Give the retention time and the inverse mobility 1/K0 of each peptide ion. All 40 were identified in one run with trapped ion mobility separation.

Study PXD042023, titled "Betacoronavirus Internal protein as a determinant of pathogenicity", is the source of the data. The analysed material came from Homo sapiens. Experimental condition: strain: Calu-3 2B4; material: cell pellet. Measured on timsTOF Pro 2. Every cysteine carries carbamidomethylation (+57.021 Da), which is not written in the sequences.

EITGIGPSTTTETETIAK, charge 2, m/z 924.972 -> 1/K0 1.132, RT 32.5 min
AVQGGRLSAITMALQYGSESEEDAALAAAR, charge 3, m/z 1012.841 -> 1/K0 1.217, RT 54.9 min
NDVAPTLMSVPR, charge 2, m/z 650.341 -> 1/K0 0.946, RT 35.0 min
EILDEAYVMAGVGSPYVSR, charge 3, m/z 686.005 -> 1/K0 0.983, RT 46.8 min
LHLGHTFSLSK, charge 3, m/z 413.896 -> 1/K0 0.747, RT 23.3 min
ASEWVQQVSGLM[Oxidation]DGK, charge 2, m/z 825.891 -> 1/K0 1.050, RT 35.7 min
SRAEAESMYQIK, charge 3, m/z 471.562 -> 1/K0 0.786, RT 18.1 min
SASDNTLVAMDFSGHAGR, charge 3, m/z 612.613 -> 1/K0 0.879, RT 32.7 min
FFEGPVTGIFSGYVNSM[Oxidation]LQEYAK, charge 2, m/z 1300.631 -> 1/K0 1.365, RT 52.6 min
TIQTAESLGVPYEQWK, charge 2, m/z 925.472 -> 1/K0 1.120, RT 40.2 min
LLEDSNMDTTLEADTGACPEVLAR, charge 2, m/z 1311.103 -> 1/K0 1.393, RT 43.2 min
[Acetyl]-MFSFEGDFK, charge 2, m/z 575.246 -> 1/K0 0.890, RT 51.5 min
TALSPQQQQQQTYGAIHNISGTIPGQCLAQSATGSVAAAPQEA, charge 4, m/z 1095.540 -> 1/K0 1.242, RT 43.6 min
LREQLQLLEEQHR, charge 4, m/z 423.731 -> 1/K0 0.756, RT 25.1 min
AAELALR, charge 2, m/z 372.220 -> 1/K0 0.722, RT 15.5 min
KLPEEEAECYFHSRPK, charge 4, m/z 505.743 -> 1/K0 0.772, RT 23.9 min
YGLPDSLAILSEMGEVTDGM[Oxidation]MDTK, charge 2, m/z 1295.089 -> 1/K0 1.324, RT 54.9 min
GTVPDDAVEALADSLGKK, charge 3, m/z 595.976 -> 1/K0 0.873, RT 42.9 min
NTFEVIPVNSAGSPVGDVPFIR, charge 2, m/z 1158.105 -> 1/K0 1.258, RT 50.3 min
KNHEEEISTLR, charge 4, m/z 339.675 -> 1/K0 0.703, RT 11.6 min
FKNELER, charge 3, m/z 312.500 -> 1/K0 0.684, RT 11.4 min
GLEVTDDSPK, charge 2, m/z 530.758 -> 1/K0 0.867, RT 18.8 min
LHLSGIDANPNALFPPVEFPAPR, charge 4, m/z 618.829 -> 1/K0 0.953, RT 49.2 min
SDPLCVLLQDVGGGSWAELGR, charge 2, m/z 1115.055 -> 1/K0 1.231, RT 56.3 min
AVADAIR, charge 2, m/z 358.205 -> 1/K0 0.725, RT 13.5 min
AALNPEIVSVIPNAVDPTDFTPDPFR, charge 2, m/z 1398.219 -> 1/K0 1.376, RT 54.1 min
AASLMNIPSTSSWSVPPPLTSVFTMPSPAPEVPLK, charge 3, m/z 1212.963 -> 1/K0 1.147, RT 56.5 min
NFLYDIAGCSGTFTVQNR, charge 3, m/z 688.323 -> 1/K0 0.956, RT 45.2 min
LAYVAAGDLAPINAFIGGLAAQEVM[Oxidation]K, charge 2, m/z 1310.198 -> 1/K0 1.393, RT 55.1 min
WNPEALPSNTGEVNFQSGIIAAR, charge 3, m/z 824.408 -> 1/K0 1.051, RT 44.8 min
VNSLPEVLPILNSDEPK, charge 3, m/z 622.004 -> 1/K0 0.928, RT 47.6 min
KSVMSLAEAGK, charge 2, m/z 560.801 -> 1/K0 0.894, RT 18.1 min
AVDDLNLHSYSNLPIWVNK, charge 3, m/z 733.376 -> 1/K0 0.931, RT 44.6 min
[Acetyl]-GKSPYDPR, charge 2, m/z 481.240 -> 1/K0 0.819, RT 23.8 min
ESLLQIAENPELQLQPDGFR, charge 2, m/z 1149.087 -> 1/K0 1.257, RT 50.9 min
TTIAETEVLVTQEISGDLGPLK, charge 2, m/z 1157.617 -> 1/K0 1.284, RT 53.0 min
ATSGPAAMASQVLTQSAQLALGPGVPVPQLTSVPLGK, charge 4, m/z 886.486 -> 1/K0 1.119, RT 56.1 min
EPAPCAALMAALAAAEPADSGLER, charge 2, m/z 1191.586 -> 1/K0 1.291, RT 52.0 min
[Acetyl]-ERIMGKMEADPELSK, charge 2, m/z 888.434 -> 1/K0 1.113, RT 36.4 min
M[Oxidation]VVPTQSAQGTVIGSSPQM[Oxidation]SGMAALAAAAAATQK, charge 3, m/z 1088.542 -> 1/K0 1.121, RT 53.5 min